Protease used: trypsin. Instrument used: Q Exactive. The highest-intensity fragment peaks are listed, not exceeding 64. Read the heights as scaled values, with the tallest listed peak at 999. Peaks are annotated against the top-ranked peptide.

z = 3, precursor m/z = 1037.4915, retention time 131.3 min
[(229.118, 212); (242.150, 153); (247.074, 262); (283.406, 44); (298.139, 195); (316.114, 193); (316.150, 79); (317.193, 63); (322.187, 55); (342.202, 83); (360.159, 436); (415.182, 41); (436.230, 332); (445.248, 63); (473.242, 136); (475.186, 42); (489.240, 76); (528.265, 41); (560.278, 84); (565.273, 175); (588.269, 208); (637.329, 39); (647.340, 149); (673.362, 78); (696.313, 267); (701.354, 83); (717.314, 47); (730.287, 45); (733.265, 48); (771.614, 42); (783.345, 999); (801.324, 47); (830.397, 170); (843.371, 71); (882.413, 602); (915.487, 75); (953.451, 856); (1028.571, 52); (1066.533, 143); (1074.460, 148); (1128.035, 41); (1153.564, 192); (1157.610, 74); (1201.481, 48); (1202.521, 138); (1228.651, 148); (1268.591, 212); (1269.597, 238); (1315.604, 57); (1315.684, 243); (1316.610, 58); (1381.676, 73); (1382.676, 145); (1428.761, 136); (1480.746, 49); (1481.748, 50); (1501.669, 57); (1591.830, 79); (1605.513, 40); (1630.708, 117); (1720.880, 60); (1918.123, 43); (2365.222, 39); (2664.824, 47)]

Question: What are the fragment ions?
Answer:
322.187  y2
436.230  y3
565.273  y4
696.313  y5
783.345  y6
882.413  y7
953.451  y8
1066.533  y9
1153.564  y10
1268.591  y11
1381.676  y12
1480.746  y13
247.074  b2
360.159  b3
473.242  b4
588.269  b5
701.354  b6
830.397  b7
1074.460  b9
1202.521  b10
1315.604  b11
1501.669  b13
1630.708  b14
445.248  a4
560.278  a5
673.362  a6
229.118  int. DL
242.150  int. QI
298.139  int. LDS-H2O
316.114  int. DAE
316.150  int. LDS
342.202  int. DLI
415.182  int. DAEV
1269.597  y11 isotope
1316.610  b11 isotope
1481.748  y13 isotope

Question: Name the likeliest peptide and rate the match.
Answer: MDLIDLEDEQIDAEVLDSLAVSMENFR
Chance of being right: 99%

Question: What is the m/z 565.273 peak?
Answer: m/z 565.273 represents y4, namely the last 4 residues (ENFR), charge 1+.